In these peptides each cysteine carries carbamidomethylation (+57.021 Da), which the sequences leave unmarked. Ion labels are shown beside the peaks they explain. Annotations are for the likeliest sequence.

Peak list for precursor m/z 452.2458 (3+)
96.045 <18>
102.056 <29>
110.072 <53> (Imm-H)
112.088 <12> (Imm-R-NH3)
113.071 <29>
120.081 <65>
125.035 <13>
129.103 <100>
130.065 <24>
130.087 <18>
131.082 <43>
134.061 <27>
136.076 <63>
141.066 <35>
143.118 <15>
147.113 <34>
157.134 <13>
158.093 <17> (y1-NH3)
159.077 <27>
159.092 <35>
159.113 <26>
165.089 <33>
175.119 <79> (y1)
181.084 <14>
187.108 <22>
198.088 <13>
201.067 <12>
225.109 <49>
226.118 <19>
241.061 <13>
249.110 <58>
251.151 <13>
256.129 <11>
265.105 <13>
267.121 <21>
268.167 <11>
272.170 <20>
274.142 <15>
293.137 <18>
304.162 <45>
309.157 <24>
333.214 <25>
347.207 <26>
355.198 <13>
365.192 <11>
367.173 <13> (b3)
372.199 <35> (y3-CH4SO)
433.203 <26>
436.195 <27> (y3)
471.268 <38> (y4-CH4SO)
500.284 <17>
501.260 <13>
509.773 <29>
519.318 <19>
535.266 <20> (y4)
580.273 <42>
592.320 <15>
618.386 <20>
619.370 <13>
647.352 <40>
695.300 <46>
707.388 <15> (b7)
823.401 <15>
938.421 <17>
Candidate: TQHLGLGLVNM(+15.99)R, probable
Mods: oxidation on M11; Theoretical neutral mass: 1353.7187 Da; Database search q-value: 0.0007; From protein: Oxygen sensor histidine kinase NreB (NITMOv2_4037, A0A0K2GHM4); Protein's organism: Nitrospira moscoviensis

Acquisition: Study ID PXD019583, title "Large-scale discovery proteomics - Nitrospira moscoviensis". The sample was obtained from Nitrospira moscoviensis. Sample conditions: strain: M-1; genome: NZ_CP011801.1; material: cells; medium: NOB mineral salts medium with nitrite; setting: membrane bioreactor, steady state; extract: membrane protein fraction (DDM solubilised). Proteins were cut into peptides with trypsin. Acquired on Q Exactive.